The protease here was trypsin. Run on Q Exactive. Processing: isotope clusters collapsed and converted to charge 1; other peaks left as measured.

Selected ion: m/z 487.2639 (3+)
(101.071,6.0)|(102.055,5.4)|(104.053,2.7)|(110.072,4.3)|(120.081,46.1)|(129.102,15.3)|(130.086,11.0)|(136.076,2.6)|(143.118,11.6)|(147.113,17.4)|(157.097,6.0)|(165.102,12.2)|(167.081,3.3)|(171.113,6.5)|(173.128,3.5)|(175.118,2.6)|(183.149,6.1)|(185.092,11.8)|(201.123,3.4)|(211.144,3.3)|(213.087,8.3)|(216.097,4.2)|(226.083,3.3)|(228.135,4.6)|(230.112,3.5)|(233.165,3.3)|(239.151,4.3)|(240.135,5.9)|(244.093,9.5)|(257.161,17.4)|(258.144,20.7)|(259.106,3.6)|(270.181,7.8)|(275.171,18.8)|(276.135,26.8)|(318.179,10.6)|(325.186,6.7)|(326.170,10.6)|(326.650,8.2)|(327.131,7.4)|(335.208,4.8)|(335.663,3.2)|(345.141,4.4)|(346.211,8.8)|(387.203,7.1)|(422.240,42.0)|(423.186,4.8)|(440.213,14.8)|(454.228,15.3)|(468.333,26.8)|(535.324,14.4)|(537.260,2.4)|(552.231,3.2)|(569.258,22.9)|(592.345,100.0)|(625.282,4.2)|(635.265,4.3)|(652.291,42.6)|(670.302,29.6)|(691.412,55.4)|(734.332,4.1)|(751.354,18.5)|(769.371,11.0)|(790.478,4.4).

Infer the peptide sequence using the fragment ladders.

The neutral mass calculated from the precursor m/z 487.2639 and charge 3+ is 1458.770 Da.

y ions read from the C-terminal end; the starting point is water plus a proton (19.018):
y1 147.113: +128.095 = K
y2 275.171: +128.058 = Q
y3 422.240: +147.069 = F
y4 535.324: +113.084 = L/I
y5 592.345: +57.021 = G
y6 691.412: +99.067 = V
y7 790.478: +99.066 = V
Final y -> MH+: 669.30 = an unread stretch

b series, N-terminal end first, starting from the mass of a proton (1.007):
b2 213.087: +212.080 = possibly D + P
b3 326.170: +113.083 = L/I
b4 440.213: +114.043 = N
b5 569.258: +129.045 = E
b6 670.302: +101.044 = T
b7 769.371: +99.069 = V

What the steps support is [212.080 Da]LNETVVGLFQK; they leave the rest open. Read L as L or I.

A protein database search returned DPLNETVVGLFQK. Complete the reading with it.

212.080 Da is DP, whose residues add up to 212.080.
Whole peptide: calculated 1458.772 Da, measured 1458.770.

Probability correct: 99%
Peak identities:
592.345: y5+
691.412: y6+
120.081: imm. F
652.291: b6-H2O+
422.240: y3+
670.302: b6+
276.135: int. FQ
569.258: b5+
258.144: y2-NH3+
275.171: y2+
751.354: b7-H2O+
257.161: y2-H2O+
147.113: y1+
129.102: y1-H2O+
454.228: int. PLNE
440.213: b4+
535.324: y4+
185.092: a2+
143.118: int. GL-CO
769.371: b7+
130.086: y1-NH3+
326.170: b3+
318.179: int. GLF
244.093: int. NE
346.211: y6++
213.087: b2+
270.181: int. VGL
327.131: int. NET-H2O
325.186: int. PLN
171.113: int. GL
183.149: int. PL-CO
101.071: imm. Q
157.097: int. VG
102.055: imm. E
423.186: b4-NH3+
228.135: int. LN
345.141: int. NET
790.478: y7+
216.097: int. NE-CO
173.128: int. TV-CO
201.123: int. TV
211.144: int. PL
226.083: int. NE-H2O
552.231: b5-NH3+